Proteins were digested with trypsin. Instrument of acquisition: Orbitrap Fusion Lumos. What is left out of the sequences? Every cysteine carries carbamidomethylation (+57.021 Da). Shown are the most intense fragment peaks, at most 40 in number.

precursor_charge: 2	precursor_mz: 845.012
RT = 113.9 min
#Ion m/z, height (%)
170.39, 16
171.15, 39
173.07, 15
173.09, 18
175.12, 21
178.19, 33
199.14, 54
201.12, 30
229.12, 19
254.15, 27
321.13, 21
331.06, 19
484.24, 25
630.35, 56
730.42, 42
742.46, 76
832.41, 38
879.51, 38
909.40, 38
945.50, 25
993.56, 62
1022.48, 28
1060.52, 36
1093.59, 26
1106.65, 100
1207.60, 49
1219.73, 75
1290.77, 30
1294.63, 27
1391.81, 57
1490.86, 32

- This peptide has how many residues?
  It contains 15 residues.

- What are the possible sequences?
  VVVTAIINHPLLFPR
Conf.: 0.99

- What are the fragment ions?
  171.15: a2, 173.09: internal TA, 175.12: y1, 199.14: b2, 201.12: internal VT, 742.46: y6, 879.51: y7, 993.56: y8, 1106.65: y9, 1219.73: y10, 1290.77: y11, 1391.81: y12

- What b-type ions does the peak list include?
  b2.

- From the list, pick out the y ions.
  y1, y6, y7, y8, y9, y10, y11 and y12.

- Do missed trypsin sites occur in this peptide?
  It has none.